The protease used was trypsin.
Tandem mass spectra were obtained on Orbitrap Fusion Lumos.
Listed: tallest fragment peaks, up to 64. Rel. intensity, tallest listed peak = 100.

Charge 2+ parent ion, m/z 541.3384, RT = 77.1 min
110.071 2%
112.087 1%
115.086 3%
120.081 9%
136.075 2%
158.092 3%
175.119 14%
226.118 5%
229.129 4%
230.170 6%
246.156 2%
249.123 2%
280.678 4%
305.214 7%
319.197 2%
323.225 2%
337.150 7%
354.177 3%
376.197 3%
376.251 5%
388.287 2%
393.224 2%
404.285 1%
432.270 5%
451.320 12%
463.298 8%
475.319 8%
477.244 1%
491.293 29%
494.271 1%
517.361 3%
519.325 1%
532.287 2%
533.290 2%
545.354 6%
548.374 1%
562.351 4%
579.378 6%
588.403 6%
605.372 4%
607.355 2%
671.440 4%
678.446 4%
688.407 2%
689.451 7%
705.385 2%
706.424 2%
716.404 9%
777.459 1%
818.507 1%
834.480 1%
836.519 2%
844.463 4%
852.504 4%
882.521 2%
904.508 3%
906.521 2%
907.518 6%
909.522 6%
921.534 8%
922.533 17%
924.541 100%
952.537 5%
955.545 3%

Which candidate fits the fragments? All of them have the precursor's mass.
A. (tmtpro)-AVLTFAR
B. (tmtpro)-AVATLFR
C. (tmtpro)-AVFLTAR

Answer: A ((tmtpro)-AVLTFAR). Count of matched b and y ions: 11 for A, 5 for B and 7 for C.

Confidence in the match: 99%
What each peak is: [(112.09, "immonium R-NH3"), (120.08, "immonium F"), (158.09, "y_1-NH3"), (175.12, "y_1"), (229.13, "y_2-NH3"), (246.16, "y_2"), (305.21, "tag ion"), (376.20, "y_3-NH3"), (376.25, "b_1"), (393.22, "y_3"), (475.32, "b_2"), (477.24, "y_4-NH3"), (494.27, "y_4"), (588.40, "b_3"), (607.36, "y_5"), (671.44, "b_4-H2O"), (688.41, "y_6-H2O"), (689.45, "b_4"), (706.42, "y_6"), (818.51, "b_5-H2O"), (836.52, "b_5")]